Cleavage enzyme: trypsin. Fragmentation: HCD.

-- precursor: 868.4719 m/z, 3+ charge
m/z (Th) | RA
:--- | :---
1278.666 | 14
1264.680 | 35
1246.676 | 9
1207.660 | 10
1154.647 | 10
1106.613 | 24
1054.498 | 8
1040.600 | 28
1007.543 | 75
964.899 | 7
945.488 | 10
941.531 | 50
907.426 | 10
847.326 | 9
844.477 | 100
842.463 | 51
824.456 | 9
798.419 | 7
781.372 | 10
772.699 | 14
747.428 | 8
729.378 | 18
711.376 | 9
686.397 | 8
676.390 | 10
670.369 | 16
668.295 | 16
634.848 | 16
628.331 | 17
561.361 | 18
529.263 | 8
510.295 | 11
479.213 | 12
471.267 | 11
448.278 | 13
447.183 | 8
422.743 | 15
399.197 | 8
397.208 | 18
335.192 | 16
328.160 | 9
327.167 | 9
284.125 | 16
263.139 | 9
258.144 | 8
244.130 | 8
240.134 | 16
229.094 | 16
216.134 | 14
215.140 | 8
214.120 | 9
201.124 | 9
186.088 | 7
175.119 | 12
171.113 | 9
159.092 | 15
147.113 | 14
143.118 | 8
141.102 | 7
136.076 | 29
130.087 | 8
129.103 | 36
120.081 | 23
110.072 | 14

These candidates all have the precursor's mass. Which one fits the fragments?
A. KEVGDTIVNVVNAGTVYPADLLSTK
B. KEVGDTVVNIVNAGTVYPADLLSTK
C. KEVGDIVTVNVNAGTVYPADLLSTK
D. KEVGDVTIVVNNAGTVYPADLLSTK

KEVGDVTIVVNNAGTVYPADLLSTK, labeled D. Number of matched b and y ions: 19 for A, 18 for B, 20 for C and 23 for D.

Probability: 99%
Fragment ions: {"y8": 844.477, "y9": 1007.543, "b8": 842.463, "b9": 941.531, "y1-H2O": 129.103, "y12": 1264.680, "immonium Y": 136.076, "b10": 1040.600, "y10": 1106.613, "b7": 729.378, "b4-NH3": 397.208, "y5": 561.361, "b6": 628.331, "b13++": 670.369, "int(NN)": 229.094, "b12++": 634.848, "y3": 335.192, "int(PAD)": 284.125, "b2-H2O": 240.134, "y8++": 422.743, "y3-H2O++": 159.092, "y1": 147.113, "y4": 448.278, "b9++": 471.267, "int(PADLL)": 510.295, "b11": 1154.647, "y11": 1207.660, "y6": 676.390, "int(VT)": 201.124, "y12-H2O": 1246.676, "b7-H2O": 711.376, "int(VN)": 214.120, "int(VY)": 263.139, "b8-H2O": 824.456, "int(VNN)": 328.160, "int(VNNA)": 399.197, "y7": 747.428, "y1-NH3": 130.087, "b5": 529.263, "int(TI)": 215.140, "b2": 258.144, "int(NA)": 186.088}